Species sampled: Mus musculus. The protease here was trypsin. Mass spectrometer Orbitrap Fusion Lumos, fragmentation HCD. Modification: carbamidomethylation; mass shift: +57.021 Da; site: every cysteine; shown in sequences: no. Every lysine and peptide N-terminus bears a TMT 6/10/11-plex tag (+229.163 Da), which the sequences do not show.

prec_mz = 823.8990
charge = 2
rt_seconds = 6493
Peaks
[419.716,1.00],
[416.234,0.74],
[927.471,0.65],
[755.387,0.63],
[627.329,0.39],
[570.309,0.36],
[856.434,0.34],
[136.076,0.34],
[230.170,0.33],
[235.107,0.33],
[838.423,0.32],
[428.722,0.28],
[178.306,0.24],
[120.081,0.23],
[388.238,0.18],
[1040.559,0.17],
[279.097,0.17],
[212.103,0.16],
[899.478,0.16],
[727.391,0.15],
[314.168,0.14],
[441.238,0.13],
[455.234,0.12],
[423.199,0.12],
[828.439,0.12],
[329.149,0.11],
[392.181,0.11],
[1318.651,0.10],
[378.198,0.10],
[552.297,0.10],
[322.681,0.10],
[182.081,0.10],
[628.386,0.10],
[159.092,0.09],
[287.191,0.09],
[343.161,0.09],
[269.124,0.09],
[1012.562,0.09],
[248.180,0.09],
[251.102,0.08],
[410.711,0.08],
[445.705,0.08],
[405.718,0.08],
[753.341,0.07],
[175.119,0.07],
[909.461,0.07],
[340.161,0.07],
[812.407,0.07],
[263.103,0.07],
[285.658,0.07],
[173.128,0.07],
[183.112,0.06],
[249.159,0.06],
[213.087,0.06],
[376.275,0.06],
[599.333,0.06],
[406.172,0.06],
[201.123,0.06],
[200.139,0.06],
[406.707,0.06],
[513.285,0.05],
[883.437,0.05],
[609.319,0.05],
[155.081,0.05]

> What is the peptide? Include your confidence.
GEPGGQTALYDFY [high, 99%]

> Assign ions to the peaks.
416.234 b2; 927.471 b8; 755.387 b6; 627.329 b5; 570.309 b4; 856.434 b7; 136.076 imm. Y; 230.170 tag ion; 235.107 DF-CO internal; 838.423 b7-H2O; 120.081 imm. F; 388.238 a2; 1040.559 b9; 279.097 YD internal; 212.103 PGG internal; 899.478 a8; 727.391 a6; 828.439 a7; 329.149 y2; 392.181 LYD internal; 1318.651 b11; 552.297 b4-H2O; 182.081 y1; 287.191 b1; 1012.562 a9; 251.102 YD-CO internal; 909.461 b8-H2O; 340.161 PGGQ internal; 263.103 DF internal; 599.333 a5; 513.285 b3; 609.319 b5-H2O; 155.081 PG internal

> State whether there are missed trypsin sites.
No missed sites.